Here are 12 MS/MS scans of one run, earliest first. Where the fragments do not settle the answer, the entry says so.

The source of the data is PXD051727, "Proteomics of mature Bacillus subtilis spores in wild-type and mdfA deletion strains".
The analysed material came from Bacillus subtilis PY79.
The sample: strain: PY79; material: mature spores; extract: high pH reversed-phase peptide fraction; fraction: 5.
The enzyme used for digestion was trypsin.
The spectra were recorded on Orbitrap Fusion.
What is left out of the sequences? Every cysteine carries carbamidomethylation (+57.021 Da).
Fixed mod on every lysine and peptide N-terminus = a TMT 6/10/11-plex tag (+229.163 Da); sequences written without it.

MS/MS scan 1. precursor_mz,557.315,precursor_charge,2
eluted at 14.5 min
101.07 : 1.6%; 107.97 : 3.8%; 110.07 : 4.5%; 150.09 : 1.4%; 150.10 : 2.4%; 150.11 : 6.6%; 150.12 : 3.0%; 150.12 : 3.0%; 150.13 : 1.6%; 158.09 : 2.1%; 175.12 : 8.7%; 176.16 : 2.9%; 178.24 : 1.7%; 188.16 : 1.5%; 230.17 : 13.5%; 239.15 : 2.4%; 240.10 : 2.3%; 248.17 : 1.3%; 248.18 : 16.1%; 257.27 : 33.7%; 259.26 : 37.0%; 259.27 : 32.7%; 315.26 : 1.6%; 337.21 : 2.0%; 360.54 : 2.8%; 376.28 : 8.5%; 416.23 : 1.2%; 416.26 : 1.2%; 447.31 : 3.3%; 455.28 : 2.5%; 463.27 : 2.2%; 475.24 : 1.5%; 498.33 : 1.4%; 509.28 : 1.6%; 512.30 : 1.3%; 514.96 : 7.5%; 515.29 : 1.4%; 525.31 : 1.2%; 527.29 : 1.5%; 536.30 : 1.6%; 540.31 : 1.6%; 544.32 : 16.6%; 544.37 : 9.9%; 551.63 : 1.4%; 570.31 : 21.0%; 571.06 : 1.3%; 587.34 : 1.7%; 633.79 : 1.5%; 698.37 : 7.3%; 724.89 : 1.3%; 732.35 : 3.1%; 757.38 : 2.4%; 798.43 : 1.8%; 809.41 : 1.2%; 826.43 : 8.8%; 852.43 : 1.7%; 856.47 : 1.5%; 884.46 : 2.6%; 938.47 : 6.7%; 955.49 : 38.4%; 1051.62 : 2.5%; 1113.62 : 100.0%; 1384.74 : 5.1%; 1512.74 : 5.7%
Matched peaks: -
Top hit: none found

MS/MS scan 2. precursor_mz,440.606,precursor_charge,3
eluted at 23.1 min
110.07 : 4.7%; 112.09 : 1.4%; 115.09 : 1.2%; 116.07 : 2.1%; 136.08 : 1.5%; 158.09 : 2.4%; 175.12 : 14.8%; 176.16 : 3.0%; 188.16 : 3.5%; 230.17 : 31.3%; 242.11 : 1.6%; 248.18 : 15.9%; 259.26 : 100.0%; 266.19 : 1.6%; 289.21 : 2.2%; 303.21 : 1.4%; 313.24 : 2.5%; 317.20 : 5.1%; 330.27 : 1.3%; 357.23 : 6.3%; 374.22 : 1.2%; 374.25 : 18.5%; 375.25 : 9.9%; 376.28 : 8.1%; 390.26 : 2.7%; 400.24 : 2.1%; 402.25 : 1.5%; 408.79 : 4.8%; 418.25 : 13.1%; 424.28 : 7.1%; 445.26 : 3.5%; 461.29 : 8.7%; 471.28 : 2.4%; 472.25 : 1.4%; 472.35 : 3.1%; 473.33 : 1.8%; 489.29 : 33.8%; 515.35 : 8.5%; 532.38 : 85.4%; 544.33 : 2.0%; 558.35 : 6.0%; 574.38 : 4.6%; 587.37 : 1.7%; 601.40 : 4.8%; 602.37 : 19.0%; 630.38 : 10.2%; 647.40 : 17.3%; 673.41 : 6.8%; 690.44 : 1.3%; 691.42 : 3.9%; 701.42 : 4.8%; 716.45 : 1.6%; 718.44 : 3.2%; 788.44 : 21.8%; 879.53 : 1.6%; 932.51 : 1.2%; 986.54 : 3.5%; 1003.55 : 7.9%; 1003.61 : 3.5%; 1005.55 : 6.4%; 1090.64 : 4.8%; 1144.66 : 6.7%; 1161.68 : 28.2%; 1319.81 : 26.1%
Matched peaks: y1 +K = 376.28, y2 +R = 532.38, y3 +D = 647.40, y4^2 +R = 402.25, y6 +SI = 1003.61, b1 +S = 317.20, b4 +SIR = 673.41, b5 +D = 788.44, y2-17 = 515.35, y3-17 = 630.38, a1 = 289.21, precursor = 1319.81, internal-SIR = 357.23, internal-SIRD = 472.25, imm. R-17 = 112.09, intact tag = 230.17
Top hit: SSIRDRK
Reliability: low
Runners-up: none in contention

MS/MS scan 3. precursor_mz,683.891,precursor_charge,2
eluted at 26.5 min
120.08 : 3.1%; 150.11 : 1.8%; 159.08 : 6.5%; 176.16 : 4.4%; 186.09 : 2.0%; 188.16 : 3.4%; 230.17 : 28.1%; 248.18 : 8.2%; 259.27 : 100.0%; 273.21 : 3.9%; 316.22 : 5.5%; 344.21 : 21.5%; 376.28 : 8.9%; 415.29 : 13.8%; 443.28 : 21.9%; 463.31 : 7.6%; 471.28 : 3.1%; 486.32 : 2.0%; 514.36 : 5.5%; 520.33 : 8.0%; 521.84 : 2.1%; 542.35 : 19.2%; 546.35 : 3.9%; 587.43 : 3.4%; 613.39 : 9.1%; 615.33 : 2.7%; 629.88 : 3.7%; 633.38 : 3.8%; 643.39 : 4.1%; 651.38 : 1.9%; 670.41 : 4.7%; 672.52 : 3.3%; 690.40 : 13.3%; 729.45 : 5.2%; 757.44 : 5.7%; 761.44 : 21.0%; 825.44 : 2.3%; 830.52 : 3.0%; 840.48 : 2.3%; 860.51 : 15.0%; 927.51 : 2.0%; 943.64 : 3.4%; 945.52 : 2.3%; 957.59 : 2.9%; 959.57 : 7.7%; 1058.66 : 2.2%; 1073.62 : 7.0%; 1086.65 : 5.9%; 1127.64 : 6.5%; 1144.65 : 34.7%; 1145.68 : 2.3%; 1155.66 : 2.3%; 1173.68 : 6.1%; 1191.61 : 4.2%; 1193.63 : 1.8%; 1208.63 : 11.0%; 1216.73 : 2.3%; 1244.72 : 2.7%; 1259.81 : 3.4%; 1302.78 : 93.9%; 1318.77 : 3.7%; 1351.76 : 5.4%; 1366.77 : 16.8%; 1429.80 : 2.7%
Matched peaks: y1 +K = 376.28, y2 +S = 463.31, y6 = 825.44, b1 +N = 344.21, b2 +V = 443.28, b3 +V = 542.35, b4 +A = 613.39, b5 +G = 670.41, b6 +S = 757.44, y3-64 = 546.35, y4-64 = 633.38, y5-64 = 690.40, y6-64 = 761.44, y7-64 = 860.51, y8-64 = 959.57, b7-64 = 840.48, b8-64 = 927.51, a1 = 316.22, a2 = 415.29, a3 = 514.36, a6 = 729.45, intact tag = 230.17
Top hit: NVVAGSM(ox)SK
Reliability: high
Runners-up: none in contention
Modified residues: oxidation on M7 | Cleavages seen: 8 of 8 | Source protein: Phosphoribosylaminoimidazole-succinocarboxamide synthase (purC, P12046) | Order not fixed by the main ion series: none

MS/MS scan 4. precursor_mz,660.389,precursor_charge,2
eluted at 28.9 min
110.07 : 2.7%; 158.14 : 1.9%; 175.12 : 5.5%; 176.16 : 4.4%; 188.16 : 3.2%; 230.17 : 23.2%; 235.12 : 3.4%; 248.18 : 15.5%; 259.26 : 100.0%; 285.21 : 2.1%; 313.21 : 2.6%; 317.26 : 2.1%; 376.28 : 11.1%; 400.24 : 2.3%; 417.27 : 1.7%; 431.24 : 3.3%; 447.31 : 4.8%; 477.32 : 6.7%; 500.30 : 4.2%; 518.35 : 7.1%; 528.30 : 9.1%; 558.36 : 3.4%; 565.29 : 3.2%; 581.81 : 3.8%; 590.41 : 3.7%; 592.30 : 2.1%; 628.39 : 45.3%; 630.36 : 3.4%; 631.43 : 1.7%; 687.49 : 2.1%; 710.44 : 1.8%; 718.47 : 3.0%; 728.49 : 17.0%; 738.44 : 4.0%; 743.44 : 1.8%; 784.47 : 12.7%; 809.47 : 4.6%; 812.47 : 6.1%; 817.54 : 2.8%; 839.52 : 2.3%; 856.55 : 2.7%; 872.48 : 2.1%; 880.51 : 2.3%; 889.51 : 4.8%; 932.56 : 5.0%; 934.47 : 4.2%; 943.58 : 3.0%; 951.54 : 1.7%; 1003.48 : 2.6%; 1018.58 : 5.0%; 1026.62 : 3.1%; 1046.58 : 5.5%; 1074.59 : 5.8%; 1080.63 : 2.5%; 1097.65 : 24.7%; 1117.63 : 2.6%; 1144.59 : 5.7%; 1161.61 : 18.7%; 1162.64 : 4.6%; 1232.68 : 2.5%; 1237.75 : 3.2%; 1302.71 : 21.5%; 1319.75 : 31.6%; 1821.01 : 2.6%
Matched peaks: y1 +K = 376.28, y2 +A = 447.31, y3 +A = 518.35, y4 +I = 631.43, y5 +P = 728.49, y6 +Q = 856.55, y7 +S = 943.58, b3 +M(ox)SQ = 592.30, y6-17 = 839.52, b2-64 = 400.24, b3-64 = 528.30, b5-64 = 738.44, b6-64 = 809.47, b7-64 = 880.51, precursor-64^2 = 628.39, intact tag = 230.17
Top hit: M(ox)SQPIAAK
Reliability: fairly high
Runners-up: none in contention
Modified residues: oxidation on M1 | Cleavages seen: 7 of 7 | Source protein: Uncharacterized protein YvgK (yvgK, O32207) | Order not fixed by the main ion series: none
Likely co-fragmented peptide: RNFIEANAR [z=2] - y1 = 175.12, y4 = 431.24, b5 = 889.51, y8 = 934.47, b7 = 1074.59

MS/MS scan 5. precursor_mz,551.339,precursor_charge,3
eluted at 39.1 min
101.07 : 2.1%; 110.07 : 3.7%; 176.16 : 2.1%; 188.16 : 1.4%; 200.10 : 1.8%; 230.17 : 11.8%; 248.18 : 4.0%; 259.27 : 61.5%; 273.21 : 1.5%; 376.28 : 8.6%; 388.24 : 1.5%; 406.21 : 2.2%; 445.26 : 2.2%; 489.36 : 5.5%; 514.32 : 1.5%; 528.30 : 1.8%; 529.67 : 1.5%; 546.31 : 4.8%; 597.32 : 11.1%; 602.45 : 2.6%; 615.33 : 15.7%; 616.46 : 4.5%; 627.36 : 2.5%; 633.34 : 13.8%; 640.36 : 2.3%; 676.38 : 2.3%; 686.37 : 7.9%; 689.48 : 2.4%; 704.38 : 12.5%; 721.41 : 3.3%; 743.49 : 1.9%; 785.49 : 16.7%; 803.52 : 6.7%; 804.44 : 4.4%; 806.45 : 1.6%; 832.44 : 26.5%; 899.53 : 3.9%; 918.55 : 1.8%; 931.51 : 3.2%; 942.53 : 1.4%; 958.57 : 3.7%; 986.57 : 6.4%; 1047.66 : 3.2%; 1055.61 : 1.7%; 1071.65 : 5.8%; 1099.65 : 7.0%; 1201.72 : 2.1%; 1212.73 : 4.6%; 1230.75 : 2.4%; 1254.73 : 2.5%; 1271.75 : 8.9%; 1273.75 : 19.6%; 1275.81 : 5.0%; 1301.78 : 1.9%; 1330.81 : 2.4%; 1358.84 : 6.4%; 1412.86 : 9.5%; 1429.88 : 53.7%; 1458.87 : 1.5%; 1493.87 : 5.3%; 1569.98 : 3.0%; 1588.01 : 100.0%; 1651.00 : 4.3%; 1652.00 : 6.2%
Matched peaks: y1 +K = 376.28, y2 +L = 489.36, y3 +L = 602.45, y4 +S = 689.48, y5 +N = 803.52, y6 +D = 918.55, y7 +K = 1275.81, b3-64 = 785.49, b4-64 = 899.53, b5-64 = 986.57, b6-64 = 1099.65, b7-64 = 1212.73, precursor = 1652.00, intact tag = 230.17
Top hit: M(ox)KDNSLLK
Reliability: fairly high
Runners-up: none in contention
Modified residues: oxidation on M1 | Cleavages seen: 7 of 7 | Source protein: Uncharacterized protein YqhY (yqhY, P54519) | Order not fixed by the main ion series: none

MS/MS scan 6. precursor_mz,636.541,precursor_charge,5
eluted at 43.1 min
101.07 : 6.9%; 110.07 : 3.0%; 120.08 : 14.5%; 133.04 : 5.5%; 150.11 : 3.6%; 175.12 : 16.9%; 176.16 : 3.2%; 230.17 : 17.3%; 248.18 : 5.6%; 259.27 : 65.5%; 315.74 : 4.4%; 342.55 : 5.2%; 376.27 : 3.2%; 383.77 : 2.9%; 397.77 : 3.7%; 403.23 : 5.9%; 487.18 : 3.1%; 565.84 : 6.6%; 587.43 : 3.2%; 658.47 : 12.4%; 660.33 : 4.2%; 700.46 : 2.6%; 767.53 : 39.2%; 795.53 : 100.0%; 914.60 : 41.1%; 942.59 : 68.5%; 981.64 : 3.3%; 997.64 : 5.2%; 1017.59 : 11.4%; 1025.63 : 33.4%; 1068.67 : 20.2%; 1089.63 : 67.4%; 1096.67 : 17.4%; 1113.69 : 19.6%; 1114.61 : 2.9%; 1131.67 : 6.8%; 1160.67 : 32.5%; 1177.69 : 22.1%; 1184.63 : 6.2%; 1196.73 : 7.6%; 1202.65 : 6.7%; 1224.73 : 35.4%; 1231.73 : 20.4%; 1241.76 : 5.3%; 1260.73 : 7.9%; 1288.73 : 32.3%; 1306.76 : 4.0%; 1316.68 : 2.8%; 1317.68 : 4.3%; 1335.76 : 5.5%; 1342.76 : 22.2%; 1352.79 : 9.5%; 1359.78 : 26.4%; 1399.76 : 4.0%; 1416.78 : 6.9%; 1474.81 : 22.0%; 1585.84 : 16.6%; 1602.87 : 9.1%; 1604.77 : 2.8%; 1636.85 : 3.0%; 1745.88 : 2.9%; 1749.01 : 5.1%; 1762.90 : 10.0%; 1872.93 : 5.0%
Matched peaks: y1 +R = 175.12, y3 +LD = 403.23, y5 +QE = 660.33, y6 +K = 1017.59, y7^2 +L = 565.84, y8 +T = 1231.73, y9 +Q = 1359.78, y10 +D = 1474.81, y11 +Q = 1602.87, y12 +C = 1762.90, b1 +K = 587.43, b2 +A = 658.47, b3 +H = 795.53, b4 +F = 942.59, b5 +M(ox) = 1089.63, b6 +A = 1160.67, b7 +Q = 1288.73, b8 +Q = 1416.78, y9-17 = 1342.76, y11-17 = 1585.84, y12-17 = 1745.88, b5-64 = 1025.63, b6-64 = 1096.67, b7-64 = 1224.73, b8-64 = 1352.79, b8-17 = 1399.76, a3 = 767.53, a4 = 914.60, a7 = 1260.73, internal-QTLK = 700.46, imm. Q = 101.07, imm. H = 110.07, imm. F = 120.08, imm. C(cam) = 133.04, intact tag = 230.17
Top hit: KAHFM(ox)AQQCQDQTLKQELDR
Reliability: high
Runners-up: none in contention
Modified residues: oxidation on M5 | Cleavages seen: 17 of 19 | Source protein: Uncharacterized protein YuzM (yuzM, C0H3R1) | Order not fixed by the main ion series: Q16-E17, L18-D19

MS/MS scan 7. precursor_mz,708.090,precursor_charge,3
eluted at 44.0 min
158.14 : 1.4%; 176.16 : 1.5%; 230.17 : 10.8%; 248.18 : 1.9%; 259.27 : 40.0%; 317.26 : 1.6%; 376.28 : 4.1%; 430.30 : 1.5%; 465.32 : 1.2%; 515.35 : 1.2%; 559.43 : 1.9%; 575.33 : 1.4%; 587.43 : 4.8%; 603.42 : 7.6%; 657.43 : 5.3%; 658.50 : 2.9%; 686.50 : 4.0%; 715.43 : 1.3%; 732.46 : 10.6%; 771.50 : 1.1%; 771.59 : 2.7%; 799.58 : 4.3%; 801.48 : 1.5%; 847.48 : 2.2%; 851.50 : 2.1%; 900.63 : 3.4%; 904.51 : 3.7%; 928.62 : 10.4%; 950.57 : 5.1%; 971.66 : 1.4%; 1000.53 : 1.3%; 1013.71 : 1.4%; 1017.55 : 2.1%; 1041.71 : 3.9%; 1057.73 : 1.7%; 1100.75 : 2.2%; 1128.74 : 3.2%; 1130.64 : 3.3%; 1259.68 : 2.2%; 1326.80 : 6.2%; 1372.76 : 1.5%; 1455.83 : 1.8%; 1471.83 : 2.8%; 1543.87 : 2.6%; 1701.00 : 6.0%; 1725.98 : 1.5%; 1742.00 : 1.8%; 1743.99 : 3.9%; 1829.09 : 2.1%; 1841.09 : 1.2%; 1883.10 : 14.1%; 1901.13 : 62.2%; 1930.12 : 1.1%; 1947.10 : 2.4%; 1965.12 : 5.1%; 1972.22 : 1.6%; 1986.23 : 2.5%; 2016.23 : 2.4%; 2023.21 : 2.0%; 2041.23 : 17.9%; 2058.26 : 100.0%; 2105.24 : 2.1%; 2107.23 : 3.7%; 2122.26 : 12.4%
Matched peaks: y1 +K = 376.28, y3 +AR = 603.42, y4 +E = 732.46, y5 +D = 847.48, b1 +K = 587.43, b2 +V = 686.50, b3 +I = 799.58, b4 +E = 928.62, b5 +L = 1041.71, b6 +S = 1128.74, y2-17 = 515.35, y4-17 = 715.43, y7-64 = 1017.55, y8-64 = 1130.64, y9-64 = 1259.68, y10-64 = 1372.76, y11-64 = 1471.83, b8-64 = 1326.80, a1 = 559.43, a2 = 658.50, a3 = 771.59, a4 = 900.63, a5 = 1013.71, a6 = 1100.75, precursor = 2122.26, intact tag = 230.17
Top hit: KVIELSM(ox)DEARK
Reliability: high
Runners-up: none in contention
Modified residues: oxidation on M7 | Cleavages seen: 10 of 11 | Source protein: Negative regulator of genetic competence ClpC/MecB (clpC, P37571) | Order not fixed by the main ion series: A10-R11

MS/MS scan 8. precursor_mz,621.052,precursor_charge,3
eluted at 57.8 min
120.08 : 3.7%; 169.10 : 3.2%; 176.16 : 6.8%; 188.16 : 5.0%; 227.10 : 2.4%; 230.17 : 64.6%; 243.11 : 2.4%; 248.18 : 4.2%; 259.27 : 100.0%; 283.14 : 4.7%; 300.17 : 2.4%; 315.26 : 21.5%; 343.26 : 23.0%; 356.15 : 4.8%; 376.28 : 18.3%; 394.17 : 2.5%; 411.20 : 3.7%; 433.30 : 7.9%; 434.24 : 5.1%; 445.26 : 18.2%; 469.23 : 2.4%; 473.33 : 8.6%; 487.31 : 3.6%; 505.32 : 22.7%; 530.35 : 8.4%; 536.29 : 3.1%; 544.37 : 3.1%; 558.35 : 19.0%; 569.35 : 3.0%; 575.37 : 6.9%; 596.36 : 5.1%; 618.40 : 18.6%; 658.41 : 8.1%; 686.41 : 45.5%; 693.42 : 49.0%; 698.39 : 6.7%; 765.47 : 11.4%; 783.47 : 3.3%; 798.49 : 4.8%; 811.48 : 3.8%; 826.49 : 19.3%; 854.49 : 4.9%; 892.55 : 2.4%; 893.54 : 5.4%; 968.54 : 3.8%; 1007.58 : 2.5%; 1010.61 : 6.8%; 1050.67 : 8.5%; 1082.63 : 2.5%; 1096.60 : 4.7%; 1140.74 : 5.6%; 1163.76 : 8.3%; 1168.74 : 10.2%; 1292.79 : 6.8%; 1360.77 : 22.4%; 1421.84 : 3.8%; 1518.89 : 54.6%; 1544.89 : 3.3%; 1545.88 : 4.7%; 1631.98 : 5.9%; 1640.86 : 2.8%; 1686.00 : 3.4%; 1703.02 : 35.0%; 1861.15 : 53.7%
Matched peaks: y1 +K = 376.28, y2 +G = 433.30, y3 +Y = 596.36, y4 +P = 693.42, y5 +K = 1050.67, y6 +L = 1163.76, y7 +E = 1292.79, y8 +E = 1421.84, y9 +P = 1518.89, b1 +L = 343.26, b3 +PE = 569.35, b4 +E = 698.39, b5 +L = 811.48, b6 +K = 1168.74, a1 = 315.26, a6 = 1140.74, precursor = 1861.15, internal-PEE = 356.15, internal-PEEL = 469.23, internal-PEELK = 826.49, intact tag = 230.17
Top hit: LPEELKPYGK
Reliability: high
Runners-up: none in contention
Modified residues: only the fixed ones | Cleavages seen: 9 of 9 | Source protein: Probable NADH-dependent butanol dehydrogenase 1 (yugJ, O05239) | Order not fixed by the main ion series: none
Likely co-fragmented peptide: TNLQPANQFIEK [z=3] - b2 = 445.26, y2 = 505.32, b3 = 558.35, y3 = 618.40, b4 = 686.41, y4 = 765.47, b6 = 854.49, b7 = 968.54, y6 = 1007.58, b8 = 1096.60

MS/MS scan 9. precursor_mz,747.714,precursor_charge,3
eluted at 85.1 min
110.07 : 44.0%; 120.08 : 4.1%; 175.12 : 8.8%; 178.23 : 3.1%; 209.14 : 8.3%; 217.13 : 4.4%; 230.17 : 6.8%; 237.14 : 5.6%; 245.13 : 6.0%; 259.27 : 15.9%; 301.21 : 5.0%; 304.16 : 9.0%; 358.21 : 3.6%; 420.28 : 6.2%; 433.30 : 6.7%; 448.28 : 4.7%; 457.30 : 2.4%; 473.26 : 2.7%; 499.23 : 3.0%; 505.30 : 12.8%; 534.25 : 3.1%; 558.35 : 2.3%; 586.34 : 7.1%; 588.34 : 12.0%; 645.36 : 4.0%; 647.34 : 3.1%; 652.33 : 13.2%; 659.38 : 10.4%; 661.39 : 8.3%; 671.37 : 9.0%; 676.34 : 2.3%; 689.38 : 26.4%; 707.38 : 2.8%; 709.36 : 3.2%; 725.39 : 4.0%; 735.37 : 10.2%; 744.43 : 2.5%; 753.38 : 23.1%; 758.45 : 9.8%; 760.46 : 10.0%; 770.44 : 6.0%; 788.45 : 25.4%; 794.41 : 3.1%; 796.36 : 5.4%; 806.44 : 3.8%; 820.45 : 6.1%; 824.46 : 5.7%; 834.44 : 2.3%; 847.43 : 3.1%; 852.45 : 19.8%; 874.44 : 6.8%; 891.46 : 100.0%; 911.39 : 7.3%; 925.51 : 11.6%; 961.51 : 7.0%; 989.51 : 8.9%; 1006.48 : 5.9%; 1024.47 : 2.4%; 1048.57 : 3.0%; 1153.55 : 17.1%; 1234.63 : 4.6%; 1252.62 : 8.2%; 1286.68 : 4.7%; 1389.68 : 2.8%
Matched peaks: y1 +R = 175.12, y2 +E = 304.16, y4 +TE = 534.25, y5 +L = 647.34, y6 +F = 794.41, y7 +P = 891.46, y8 +D = 1006.48, y9 +F = 1153.55, y10 +V = 1252.62, y11 +H = 1389.68, b1 +A = 301.21, b2 +F = 448.28, b3 +G = 505.30, b4 +M(ox) = 652.33, b5 +T = 753.38, b6 +V = 852.45, b7 +H = 989.51, y7-17 = 874.44, b5-64 = 689.38, b5-18 = 735.37, b6-64 = 788.45, b6-18 = 834.44, b7-64 = 925.51, b10-64 = 1286.68, a2 = 420.28, a5 = 725.39, a6 = 824.46, a7 = 961.51, internal-VH-28 = 209.14, internal-PF-28 = 217.13, internal-VH = 237.14, internal-PF = 245.13, internal-PFL = 358.21, internal-HVFD = 499.23, imm. H = 110.07, imm. F = 120.08, intact tag = 230.17
Top hit: AFGM(ox)TVHVFDPFLTEER
Reliability: high
Runners-up: none in contention
Modified residues: oxidation on M4 | Cleavages seen: 15 of 16 | Source protein: D-3-phosphoglycerate dehydrogenase (serA, P35136) | Order not fixed by the main ion series: T14-E15
Likely co-fragmented peptide: NIMAVPTVYLNGESFGSGR [z=3] - b2 = 457.30, b3 = 588.34, b4 = 659.38, b5 = 758.45, y8 = 796.36

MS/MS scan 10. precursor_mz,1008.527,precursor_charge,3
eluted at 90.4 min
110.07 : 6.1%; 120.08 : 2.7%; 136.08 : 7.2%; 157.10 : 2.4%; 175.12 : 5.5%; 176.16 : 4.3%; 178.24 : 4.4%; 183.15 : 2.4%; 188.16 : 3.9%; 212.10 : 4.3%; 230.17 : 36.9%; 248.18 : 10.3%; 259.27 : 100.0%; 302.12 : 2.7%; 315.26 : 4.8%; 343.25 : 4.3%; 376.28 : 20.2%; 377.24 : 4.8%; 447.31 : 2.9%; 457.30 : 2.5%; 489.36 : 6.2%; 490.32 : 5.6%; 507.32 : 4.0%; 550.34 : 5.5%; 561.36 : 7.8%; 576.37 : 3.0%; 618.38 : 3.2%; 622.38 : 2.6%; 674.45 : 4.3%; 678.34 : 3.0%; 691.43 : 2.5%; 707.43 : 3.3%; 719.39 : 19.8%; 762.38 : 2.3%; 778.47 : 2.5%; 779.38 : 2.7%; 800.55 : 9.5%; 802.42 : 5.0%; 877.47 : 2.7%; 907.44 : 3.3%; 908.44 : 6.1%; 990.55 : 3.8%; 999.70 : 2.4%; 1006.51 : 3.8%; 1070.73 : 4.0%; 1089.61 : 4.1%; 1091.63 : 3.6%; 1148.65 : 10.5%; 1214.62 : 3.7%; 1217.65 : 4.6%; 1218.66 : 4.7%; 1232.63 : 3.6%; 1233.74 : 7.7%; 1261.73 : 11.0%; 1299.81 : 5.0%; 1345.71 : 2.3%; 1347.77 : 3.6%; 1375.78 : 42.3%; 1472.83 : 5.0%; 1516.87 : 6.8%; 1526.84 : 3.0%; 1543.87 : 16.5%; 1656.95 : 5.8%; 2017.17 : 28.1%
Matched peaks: y1 +K = 376.28, y2 +M = 507.32, y4 +SL = 707.43, y5 +A = 778.47, b4 = 678.34, b5 +T = 779.38, b6 +Q = 907.44, b7 +V = 1006.51, intact tag = 230.17
Top hit: DTMTTQVATVSPNQTIQEAASLMK
Reliability: fairly high
Runners-up: none in contention
Modified residues: only the fixed ones | Cleavages seen: 8 of 23 | Source protein: CBS domain-containing protein YhcV (yhcV, P54606) | Order not fixed by the main ion series: D1-T4, A8-A19, S21-L22

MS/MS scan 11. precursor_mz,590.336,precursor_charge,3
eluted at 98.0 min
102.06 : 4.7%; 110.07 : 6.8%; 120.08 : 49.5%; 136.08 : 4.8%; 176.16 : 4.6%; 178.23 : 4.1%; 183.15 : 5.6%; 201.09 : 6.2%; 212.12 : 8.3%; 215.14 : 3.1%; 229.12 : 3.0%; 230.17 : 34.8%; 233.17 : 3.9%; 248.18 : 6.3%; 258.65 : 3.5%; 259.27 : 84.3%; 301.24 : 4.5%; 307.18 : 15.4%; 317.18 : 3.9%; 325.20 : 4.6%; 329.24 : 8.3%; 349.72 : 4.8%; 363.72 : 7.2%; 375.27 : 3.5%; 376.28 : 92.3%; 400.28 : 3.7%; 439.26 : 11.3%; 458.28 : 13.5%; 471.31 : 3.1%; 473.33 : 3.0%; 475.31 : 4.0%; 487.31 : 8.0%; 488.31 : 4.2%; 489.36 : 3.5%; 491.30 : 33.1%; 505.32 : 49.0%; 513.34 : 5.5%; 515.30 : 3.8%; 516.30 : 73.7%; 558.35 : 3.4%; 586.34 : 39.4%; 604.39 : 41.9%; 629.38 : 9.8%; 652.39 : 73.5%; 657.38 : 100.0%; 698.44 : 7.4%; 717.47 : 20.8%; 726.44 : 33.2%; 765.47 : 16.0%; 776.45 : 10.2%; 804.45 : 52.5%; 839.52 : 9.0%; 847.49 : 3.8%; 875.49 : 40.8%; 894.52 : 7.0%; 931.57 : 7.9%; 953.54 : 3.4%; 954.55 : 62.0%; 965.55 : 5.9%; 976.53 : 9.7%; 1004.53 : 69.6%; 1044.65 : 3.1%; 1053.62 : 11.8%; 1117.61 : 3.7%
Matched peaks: y1 +K = 376.28, y2 +E = 505.32, y3 +F = 652.39, y4 +I = 765.47, y5 +E = 894.52, y6 +A = 965.55, b1 +V = 329.24, b2 +E = 458.28, b3 +Q = 586.34, b4 +A = 657.38, b5 +F = 804.45, b6 +A = 875.49, b7 +E = 1004.53, b8 +I = 1117.61, y2-18 = 487.31, a1 = 301.24, a3 = 558.35, a4 = 629.38, a5 = 776.45, a6 = 847.49, a7 = 976.53, internal-AE = 201.09, imm. E = 102.06, imm. F = 120.08, intact tag = 230.17
Top hit: VEQAFAEIFEK
Reliability: high
Runners-up: none in contention
Modified residues: only the fixed ones | Cleavages seen: 10 of 10 | Source protein: Glycolate oxidase subunit GlcD (glcD, P94535) | Order not fixed by the main ion series: none
Likely co-fragmented peptide: TGQPLIDVILDK [z=3] - y2 = 491.30, b3 = 516.30, y3 = 604.39, y4 = 717.47, b5 = 726.44, b6 = 839.52, y6 = 931.57, b7 = 954.55, y7 = 1044.65, b8 = 1053.62

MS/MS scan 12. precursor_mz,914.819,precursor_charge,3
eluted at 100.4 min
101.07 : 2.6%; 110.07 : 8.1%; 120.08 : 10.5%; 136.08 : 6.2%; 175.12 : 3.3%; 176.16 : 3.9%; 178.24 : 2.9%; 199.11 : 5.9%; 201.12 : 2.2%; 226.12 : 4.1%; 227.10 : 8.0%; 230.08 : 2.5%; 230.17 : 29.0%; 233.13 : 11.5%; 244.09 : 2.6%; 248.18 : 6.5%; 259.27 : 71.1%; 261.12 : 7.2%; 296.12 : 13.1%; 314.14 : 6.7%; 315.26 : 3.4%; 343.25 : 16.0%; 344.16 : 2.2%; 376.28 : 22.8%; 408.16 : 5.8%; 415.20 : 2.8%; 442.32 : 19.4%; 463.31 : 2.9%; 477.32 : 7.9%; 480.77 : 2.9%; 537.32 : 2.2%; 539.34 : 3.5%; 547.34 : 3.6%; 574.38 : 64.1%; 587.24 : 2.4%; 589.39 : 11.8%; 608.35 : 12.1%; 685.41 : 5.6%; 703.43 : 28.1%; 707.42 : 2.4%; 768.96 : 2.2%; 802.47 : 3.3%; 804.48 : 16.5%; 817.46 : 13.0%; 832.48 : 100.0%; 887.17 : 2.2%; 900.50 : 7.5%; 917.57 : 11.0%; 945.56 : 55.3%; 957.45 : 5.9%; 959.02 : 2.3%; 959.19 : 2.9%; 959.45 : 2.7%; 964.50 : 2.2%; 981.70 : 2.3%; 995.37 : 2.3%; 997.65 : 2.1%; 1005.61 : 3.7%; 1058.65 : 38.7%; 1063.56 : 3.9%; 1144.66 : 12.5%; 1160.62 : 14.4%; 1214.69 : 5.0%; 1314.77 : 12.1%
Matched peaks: y1 +K = 376.28, y2 +T = 477.32, y3 +P = 574.38, y5 +NE = 817.46, y6 +M(ox) = 964.50, b1 +L = 343.25, b2 +V = 442.32, b3 +F = 589.39, b4 +N = 703.43, b5 +E = 832.48, b6 +I = 945.56, b7 +L = 1058.65, y4-18 = 685.41, y6-64 = 900.50, y7-64 = 1063.56, y8-64 = 1160.62, a1 = 315.26, a5 = 804.48, a6 = 917.57, internal-PT = 199.11, internal-PE = 227.10, internal-PY-28 = 233.13, internal-NE = 244.09, internal-PY = 261.12, internal-PES-18 = 296.12, internal-PES = 314.14, internal-PYM(ox) = 408.16, imm. F = 120.08, imm. Y = 136.08, intact tag = 230.17
Top hit: LVFNEILPESFPYM(ox)NEPTK
Reliability: high
Runners-up: none in contention
Modified residues: oxidation on M14 | Cleavages seen: 12 of 18 | Source protein: DNA-directed RNA polymerase subunit beta' (rpoC, P37871) | Order not fixed by the main ion series: P8-Y13, N15-E16